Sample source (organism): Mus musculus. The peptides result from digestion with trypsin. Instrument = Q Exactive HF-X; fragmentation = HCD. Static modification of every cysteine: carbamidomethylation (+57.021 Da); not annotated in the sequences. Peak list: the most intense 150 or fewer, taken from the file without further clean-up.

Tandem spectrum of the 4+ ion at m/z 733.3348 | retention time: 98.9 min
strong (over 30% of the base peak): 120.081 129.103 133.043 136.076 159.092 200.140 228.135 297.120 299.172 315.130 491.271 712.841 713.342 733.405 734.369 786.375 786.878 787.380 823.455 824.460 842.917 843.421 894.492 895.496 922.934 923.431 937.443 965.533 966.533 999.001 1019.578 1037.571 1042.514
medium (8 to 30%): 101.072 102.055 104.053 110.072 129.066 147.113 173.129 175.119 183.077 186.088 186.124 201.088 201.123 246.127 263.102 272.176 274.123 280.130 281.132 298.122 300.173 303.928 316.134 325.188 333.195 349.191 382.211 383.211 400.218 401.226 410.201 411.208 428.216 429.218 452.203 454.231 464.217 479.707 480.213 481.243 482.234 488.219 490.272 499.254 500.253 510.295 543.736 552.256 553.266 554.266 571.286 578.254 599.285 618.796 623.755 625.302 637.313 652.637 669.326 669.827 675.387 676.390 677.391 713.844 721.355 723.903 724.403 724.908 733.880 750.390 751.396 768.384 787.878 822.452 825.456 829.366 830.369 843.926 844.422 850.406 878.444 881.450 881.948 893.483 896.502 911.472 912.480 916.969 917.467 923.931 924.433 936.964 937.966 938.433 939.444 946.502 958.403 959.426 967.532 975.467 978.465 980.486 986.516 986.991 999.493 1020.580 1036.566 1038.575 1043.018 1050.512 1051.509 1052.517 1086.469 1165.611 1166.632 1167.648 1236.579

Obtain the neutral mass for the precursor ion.
Computed: 2929.310 Da. Method: (m/z − 1.00728) × 4.

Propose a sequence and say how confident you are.
WQHFTEEQCLFSTWLSEKEDAMK (firm)

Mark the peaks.
101.072 → immonium Q
102.055 → immonium E
104.053 → immonium M
110.072 → immonium H
120.081 → immonium F
129.103 → y1-H2O
133.043 → immonium C(cam)
147.113 → y1
159.092 → immonium W
349.191 → y3
452.203 → b3
464.217 → y4
479.707 → b7^2+
480.213 → b7^2+ iso1
543.736 → b8^2+
618.796 → y10^2+
623.755 → b9^2+
669.326 → y11^2+
669.827 → y11^2+ iso1
712.841 → y12^2+
713.342 → y12^2+ iso1
713.844 → y12^2+ iso2
721.355 → y6
786.375 → y13^2+
786.878 → y13^2+ iso1
787.380 → y13^2+ iso2
787.878 → y13^2+ iso3
829.366 → b6
830.369 → b6 iso1
842.917 → y14^2+
843.421 → y14^2+ iso1
843.926 → y14^2+ iso2
844.422 → y14^2+ iso3
850.406 → y7
922.934 → y15^2+
923.431 → y15^2+ iso1
923.931 → y15^2+ iso2
924.433 → y15^2+ iso3
937.443 → y8
958.403 → b7
978.465 → y16-NH3^2+
1050.512 → y9
1051.509 → y9 iso1
1052.517 → y9 iso2
1086.469 → b8
1236.579 → y10

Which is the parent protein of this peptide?
Dystrophin (Dmd, P11531), residues 563 to 585.

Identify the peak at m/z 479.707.
m/z 479.707 = b7^2+; the first 7 residues (WQHFTEE), charge 2+.

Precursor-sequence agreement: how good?
By calculation the m/z is 733.3336, which means an error of +1.7 ppm.